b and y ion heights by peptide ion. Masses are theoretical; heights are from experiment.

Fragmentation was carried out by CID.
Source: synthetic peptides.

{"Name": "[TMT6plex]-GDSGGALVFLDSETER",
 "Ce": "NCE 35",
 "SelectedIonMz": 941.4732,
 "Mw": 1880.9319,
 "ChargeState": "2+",
 "peakList": [[287.192, 2, "b1"], [304.162, 2, "y2"], [402.219, 33, "b2"], [405.209, 13, "y3"], [489.251, 5, "b3"], [534.252, 2, "y4"], [546.272, 6, "b4"], [603.294, 17, "b5"], [604.812, 6, "y10++"], [621.284, 100, "y5"], [674.331, 31, "b6"], [736.311, 10, "y6"], [787.415, 49, "b7"], [849.395, 9, "y7"], [886.483, 51, "b8"], [996.463, 31, "y8"], [1033.552, 26, "b9"], [1095.532, 17, "y9"], [1146.636, 15, "b10"], [1208.616, 12, "y10"], [1261.663, 89, "b11"], [1279.653, 5, "y11"], [1336.674, 6, "y12"], [1348.695, 3, "b12"], [1393.696, 8, "y13"], [1477.737, 8, "b13"], [1480.728, 35, "y14"], [1578.785, 3, "b14"], [1595.755, 3, "y15"], [1707.828, 9, "b15"]]}

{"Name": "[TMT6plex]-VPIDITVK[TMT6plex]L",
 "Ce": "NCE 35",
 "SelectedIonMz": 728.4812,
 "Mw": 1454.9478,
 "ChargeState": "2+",
 "peakList": [[329.239, 37, "b1"], [489.360, 9, "y2"], [539.375, 2, "b3"], [564.365, 2, "y8++"], [588.428, 5, "y3"], [654.402, 26, "b4"], [662.934, 11, "b8++"], [689.476, 9, "y4"], [767.486, 3, "b5"], [802.560, 30, "y5"], [868.534, 2, "b6"], [917.587, 6, "y6"], [967.603, 3, "b7"], [1030.671, 1, "y7"], [1127.724, 100, "y8"]]}

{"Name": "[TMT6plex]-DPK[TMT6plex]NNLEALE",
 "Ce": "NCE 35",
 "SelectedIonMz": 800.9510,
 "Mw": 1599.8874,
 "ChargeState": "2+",
 "peakList": [[345.197, 30, "b1"], [514.300, 16, "b5++"], [570.843, 19, "b6++"], [635.364, 88, "b7++"], [670.882, 100, "b8++"], [727.424, 46, "b9++"], [913.551, 1, "b4"], [1027.594, 2, "b5"], [1140.678, 2, "b6"], [1256.705, 34, "y9"], [1269.720, 1, "b7"]]}

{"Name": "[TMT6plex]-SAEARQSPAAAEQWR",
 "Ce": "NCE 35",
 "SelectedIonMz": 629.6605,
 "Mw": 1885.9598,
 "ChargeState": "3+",
 "peakList": [[317.202, 3, "b1"], [361.198, 2, "y2"], [372.714, 9, "b5++"], [388.239, 5, "b2"], [436.743, 2, "b6++"], [464.735, 4, "y8++"], [480.259, 5, "b7++"], [489.257, 18, "y3"], [517.282, 40, "b3"], [564.304, 7, "b9++"], [572.281, 1, "y10++"], [588.319, 6, "b4"], [599.823, 8, "b10++"], [618.299, 3, "y4"], [635.341, 9, "b11++"], [650.331, 1, "y11++"], [685.850, 100, "y12++"], [689.337, 6, "y5"], [699.862, 33, "b12++"], [744.420, 1, "b5"], [750.371, 8, "y13++"], [760.374, 7, "y6"], [763.892, 33, "b13++"], [785.890, 4, "y14++"], [831.411, 5, "y7"], [856.931, 9, "b14++"], [928.464, 14, "y8"], [1015.496, 5, "y9"], [1127.601, 1, "b9"], [1143.554, 3, "y10"]]}

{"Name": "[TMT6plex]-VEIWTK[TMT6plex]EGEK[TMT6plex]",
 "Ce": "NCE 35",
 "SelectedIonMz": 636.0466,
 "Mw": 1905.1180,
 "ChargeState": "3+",
 "peakList": [[329.239, 26, "b1"], [376.276, 38, "y1"], [458.281, 70, "b2"], [505.318, 7, "y2"], [524.824, 30, "y5++"], [562.340, 65, "y3"], [571.365, 38, "b3"], [575.348, 46, "y6++"], [608.379, 31, "b6++"], [668.387, 70, "y7++"], [672.900, 91, "b7++"], [691.382, 35, "y4"], [701.411, 17, "b8++"], [724.929, 100, "y8++"], [757.445, 19, "b4"], [765.932, 60, "b9++"], [789.451, 79, "y9++"], [858.492, 14, "b5"], [1048.640, 5, "y5"], [1149.688, 5, "y6"], [1335.767, 3, "y7"], [1344.793, 2, "b7"], [1577.894, 1, "y9"]]}

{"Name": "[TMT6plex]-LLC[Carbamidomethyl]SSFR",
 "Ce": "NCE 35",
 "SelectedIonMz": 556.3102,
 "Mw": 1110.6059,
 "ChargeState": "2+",
 "peakList": [[175.119, 24, "y1"], [248.629, 1, "y4++"], [322.187, 8, "y2"], [343.254, 57, "b1"], [409.219, 8, "y3"], [456.338, 54, "b2"], [496.251, 14, "y4"], [616.369, 38, "b3"], [656.282, 41, "y5"], [703.401, 29, "b4"], [769.366, 100, "y6"], [790.433, 79, "b5"], [937.501, 44, "b6"]]}

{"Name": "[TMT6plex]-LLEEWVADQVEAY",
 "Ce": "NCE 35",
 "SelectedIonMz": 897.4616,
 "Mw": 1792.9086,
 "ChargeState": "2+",
 "peakList": [[343.254, 4, "b1"], [382.161, 7, "y3"], [456.338, 4, "b2"], [481.229, 4, "y4"], [585.381, 9, "b3"], [609.288, 4, "y5"], [714.424, 27, "b4"], [724.315, 9, "y6"], [795.352, 22, "y7"], [900.503, 13, "b5"], [999.571, 100, "b6"], [1070.608, 51, "b7"], [1080.500, 7, "y9"], [1185.635, 27, "b8"], [1209.542, 2, "y10"], [1313.694, 38, "b9"], [1412.762, 31, "b10"], [1541.805, 4, "b11"]]}